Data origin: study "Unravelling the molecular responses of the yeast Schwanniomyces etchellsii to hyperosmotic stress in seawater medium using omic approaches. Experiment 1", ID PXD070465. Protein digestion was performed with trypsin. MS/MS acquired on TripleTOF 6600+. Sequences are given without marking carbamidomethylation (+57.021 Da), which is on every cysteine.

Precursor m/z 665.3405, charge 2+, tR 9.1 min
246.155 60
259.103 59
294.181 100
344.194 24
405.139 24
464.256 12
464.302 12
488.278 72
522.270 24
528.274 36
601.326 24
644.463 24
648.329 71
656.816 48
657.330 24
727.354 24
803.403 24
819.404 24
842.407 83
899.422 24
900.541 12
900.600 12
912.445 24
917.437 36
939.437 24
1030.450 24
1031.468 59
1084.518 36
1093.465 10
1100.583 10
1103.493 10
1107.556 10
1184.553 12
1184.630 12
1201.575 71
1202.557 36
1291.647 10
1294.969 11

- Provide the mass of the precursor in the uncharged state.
  Taking the proton mass 1.00728 off the m/z and then multiplying by 2 gives 1328.666 Da.

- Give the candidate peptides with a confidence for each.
  KGINDGAADIEAR
Match probability: 99%

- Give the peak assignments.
  y(4) (488.278) | y(12) (1201.575) | y(2) (246.155) | y(10) (1031.468) | p-NH3 2+ (656.816) | b(5) (528.274) | y(9) (917.437) | b(11) (1084.518) | y(9)-H2O (899.422) | y(12)-NH3 (1184.553)

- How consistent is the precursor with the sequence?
  Taking 665.3415 as the calculated m/z, the error equals -1.5 ppm.

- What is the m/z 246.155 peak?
  For m/z 246.155, the assignment is y(2): the last 2 residues (AR), charge 1+.